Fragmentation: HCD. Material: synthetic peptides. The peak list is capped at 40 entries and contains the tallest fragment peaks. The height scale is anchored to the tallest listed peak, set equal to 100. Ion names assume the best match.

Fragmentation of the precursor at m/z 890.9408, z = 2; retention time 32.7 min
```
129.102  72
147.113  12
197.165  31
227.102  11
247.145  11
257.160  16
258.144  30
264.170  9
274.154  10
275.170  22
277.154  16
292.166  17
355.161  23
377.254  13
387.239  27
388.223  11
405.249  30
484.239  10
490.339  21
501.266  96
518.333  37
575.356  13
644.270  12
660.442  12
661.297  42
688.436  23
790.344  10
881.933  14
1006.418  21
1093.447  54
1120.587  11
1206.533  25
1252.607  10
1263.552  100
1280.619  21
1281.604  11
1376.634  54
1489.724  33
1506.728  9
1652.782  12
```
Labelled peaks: 129.102 is y1-H2O, 147.113 is y1, 227.102 is PE internal, 257.160 is y2-H2O, 258.144 is y2-NH3, 264.170 is a2, 274.154 is b2-H2O, 275.170 is y2, 277.154 is YL internal, 292.166 is b2, 355.161 is PEQ internal, 377.254 is a3, 387.239 is b3-H2O, 388.223 is b3-NH3, 405.249 is b3, 484.239 is y4-NH3, 490.339 is a4, 501.266 is y4, 518.333 is b4, 575.356 is b5, 644.270 is y5-NH3, 660.442 is a6, 661.297 is y5, 688.436 is b6, 790.344 is y6, 881.933 is precursor-H2O²⁺, 1006.418 is y8, 1093.447 is y9, 1120.587 is b10, 1206.533 is y10, 1263.552 is y11, 1280.619 is b11, 1376.634 is y12, 1489.724 is y13, 1506.728 is b13, 1652.782 is y14
Likeliest peptide: KYLLGLSDTEC[+57.0215]PEQK [0.99]
PTMs: carbamidomethylation on C11 | Formula: C77H125N19O27S | Theoretical neutral mass: 1779.8713 Da | Matched intensity: 94% | Backbone bonds with an ion: 12 of 14 | Precursor neutral mass: 1779.867 Da | Residues whose order the peaks leave open: D8-T9, P12-E13